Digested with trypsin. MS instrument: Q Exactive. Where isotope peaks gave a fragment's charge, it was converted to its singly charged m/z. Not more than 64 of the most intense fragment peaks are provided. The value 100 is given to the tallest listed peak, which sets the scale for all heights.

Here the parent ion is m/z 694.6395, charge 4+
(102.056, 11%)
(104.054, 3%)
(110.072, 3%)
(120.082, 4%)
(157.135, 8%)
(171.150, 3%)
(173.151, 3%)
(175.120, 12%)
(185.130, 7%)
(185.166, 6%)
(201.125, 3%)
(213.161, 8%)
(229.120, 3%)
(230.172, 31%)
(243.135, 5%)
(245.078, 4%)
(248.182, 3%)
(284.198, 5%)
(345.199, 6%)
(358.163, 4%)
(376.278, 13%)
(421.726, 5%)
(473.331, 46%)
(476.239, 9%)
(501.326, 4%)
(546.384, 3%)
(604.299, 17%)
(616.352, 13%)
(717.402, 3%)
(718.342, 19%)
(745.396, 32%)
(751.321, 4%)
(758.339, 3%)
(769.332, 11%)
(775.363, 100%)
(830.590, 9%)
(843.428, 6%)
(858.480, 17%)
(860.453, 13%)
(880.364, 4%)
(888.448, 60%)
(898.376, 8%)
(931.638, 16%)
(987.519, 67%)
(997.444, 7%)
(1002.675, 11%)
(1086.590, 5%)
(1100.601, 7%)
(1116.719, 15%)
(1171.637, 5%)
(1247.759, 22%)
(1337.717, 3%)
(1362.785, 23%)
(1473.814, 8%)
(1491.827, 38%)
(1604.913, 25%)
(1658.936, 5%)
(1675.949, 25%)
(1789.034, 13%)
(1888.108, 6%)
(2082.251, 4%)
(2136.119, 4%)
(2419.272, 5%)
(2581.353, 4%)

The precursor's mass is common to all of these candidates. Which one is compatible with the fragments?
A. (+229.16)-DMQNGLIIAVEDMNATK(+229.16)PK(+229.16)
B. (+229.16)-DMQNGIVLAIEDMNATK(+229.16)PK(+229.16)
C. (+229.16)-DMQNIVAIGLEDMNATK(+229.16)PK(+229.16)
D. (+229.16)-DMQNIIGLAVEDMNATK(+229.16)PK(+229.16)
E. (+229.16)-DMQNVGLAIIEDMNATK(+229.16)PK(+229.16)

B

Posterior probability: 0.99
Marked peaks: 376.278 [y1 +K(+229.16)], 473.331 [y2 +P], 830.590 [y3 +K(+229.16)], 931.638 [y4 +T], 1002.675 [y5 +A], 1116.719 [y6 +N], 1247.759 [y7 +M], 1362.785 [y8 +D], 1491.827 [y9 +E], 1604.913 [y10 +I], 1675.949 [y11 +A], 1789.034 [y12 +L], 1888.108 [y13 +V], 345.199 [b1 +(+229.16)-D], 476.239 [b2 +M], 604.299 [b3 +Q], 718.342 [b4 +N], 775.363 [b5 +G], 888.448 [b6 +I], 987.519 [b7 +V], 1100.601 [b8 +L], 1171.637 [b9 +A], 1473.814 [y9-H2O], 1658.936 [y11-NH3], 758.339 [b5-NH3], 860.453 [a6], 157.135 [int(LA-CO)], 185.130 [int(LA)], 185.166 [int(IV-CO)], 213.161 [int(IV)], 243.135 [int(IE)], 245.078 [int(ED)], 284.198 [int(VLA)], 358.163 [int(IED)], 102.056 [imm E], 104.054 [imm M], 230.172 [whole tag]